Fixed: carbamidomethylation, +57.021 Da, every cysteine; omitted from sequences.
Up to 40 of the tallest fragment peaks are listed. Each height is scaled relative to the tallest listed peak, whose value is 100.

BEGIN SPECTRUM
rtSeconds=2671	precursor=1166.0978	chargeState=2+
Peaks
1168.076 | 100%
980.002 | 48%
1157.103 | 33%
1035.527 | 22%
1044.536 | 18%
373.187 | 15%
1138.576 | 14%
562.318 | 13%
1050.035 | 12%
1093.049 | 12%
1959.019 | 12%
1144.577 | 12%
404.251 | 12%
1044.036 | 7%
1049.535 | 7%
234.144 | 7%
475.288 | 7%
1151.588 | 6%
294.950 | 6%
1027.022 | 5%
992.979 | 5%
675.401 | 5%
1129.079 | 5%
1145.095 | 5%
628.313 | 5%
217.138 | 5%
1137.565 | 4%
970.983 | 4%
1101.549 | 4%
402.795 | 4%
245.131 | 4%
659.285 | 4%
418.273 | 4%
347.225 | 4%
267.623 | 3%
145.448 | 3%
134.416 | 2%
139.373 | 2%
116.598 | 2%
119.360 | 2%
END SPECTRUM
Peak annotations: y2 (234.144); y3 (347.225); y4 (404.251); y5 (475.288); y6 (562.318); y7 (675.401); y20 (1959.019); y20^2+ (980.002); y21^2+ (1044.036); b2 (245.131); b3 (373.187); b6 (628.313); b20^2+ (992.979); b21^2+ (1049.535); b22^2+ (1093.049); y21-NH3^2+ (1035.527); a2 (217.138); precursor-H2O^2+ (1157.103); b21^2+ iso1 (1050.035)
Rank 1: MIQPSASGSLVGRENELSAGLSK
Confidence in the match: strong
Molecular formula: C97H167N29O35S; Monoisotopic mass: 2330.1900 Da; Precursor error: -3.8 ppm; Explained intensity: 53%; Bond coverage: 10 of 22; Source protein: Geminin (GMNN, O75496); Location: 28-50; Species: Homo sapiens; Neutral mass: 2330.181 Da; Order not shown by the fragments: M1-I2, P4-A6, S7-E16

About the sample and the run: The sample originates from Homo sapiens. Digestion was done with trypsin. Fragmented using HCD.